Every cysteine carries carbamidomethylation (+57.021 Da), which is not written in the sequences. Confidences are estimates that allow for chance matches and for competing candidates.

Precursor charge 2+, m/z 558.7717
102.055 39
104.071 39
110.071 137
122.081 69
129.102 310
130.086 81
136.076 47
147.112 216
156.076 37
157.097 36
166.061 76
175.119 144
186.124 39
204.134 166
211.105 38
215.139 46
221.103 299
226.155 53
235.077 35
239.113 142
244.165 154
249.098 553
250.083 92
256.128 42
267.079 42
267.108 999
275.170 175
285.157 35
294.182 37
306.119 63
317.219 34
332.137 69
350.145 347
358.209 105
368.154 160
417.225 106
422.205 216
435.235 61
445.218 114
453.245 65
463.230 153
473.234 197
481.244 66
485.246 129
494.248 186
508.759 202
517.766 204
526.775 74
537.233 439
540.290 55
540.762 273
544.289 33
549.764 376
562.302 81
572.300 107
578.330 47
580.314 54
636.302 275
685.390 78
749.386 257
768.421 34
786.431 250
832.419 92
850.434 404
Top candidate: EHTLVN(deam)M(ox)AGK
Reliability: confident
Mods: deamidation on N6 and oxidation on M7 | Intensity explained: 72% | Backbone bonds with an ion: 9 of 9 | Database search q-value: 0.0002 | Source protein: carbonic anhydrase (AXG93_1865s1160, A0A176WG83) | Protein positions: 280-289 | Organism: Marchantia polymorpha | Observed mass: 1115.529 Da | Order taken from the database: none
Peak annotations: 147.112 -> y1, 204.134 -> y2, 275.170 -> y3, 422.205 -> y4, 537.233 -> y5, 636.302 -> y6, 749.386 -> y7, 850.434 -> y8, 494.248 -> y9++, 267.108 -> b2, 368.154 -> b3, 481.244 -> b4, 580.314 -> b5, 129.102 -> y1-H2O, 130.086 -> y1-NH3, 186.124 -> y2-H2O, 358.209 -> y4-CH4SO, 473.234 -> y5-CH4SO, 572.300 -> y6-CH4SO, 685.390 -> y7-CH4SO, 786.431 -> y8-CH4SO, 832.419 -> y8-H2O, 485.246 -> y9-H2O++, 249.098 -> b2-H2O, 350.145 -> b3-H2O, 463.230 -> b4-H2O, 562.302 -> b5-H2O, 102.055 -> a1, 239.113 -> a2, 453.245 -> a4, 549.764 -> p-H2O++, 215.139 -> int(TL), 110.071 -> imm. H

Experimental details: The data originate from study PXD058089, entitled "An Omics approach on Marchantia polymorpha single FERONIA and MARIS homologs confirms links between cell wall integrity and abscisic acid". The origin of the sample is Marchantia polymorpha. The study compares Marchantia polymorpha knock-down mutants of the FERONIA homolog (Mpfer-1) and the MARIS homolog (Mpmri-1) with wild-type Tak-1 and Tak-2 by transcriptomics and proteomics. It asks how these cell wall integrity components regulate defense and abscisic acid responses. Conditions of this sample: run type: fraction series; material: thallus with rhizoids; pooled conditions: Tak-1, Tak-2, Mpfer-1, Mpmri-1; extract: strong cation exchange fractionation; fraction: SCX fraction 6. The digestion used trypsin. MS/MS on Q Exactive Plus, fragmentation by HCD.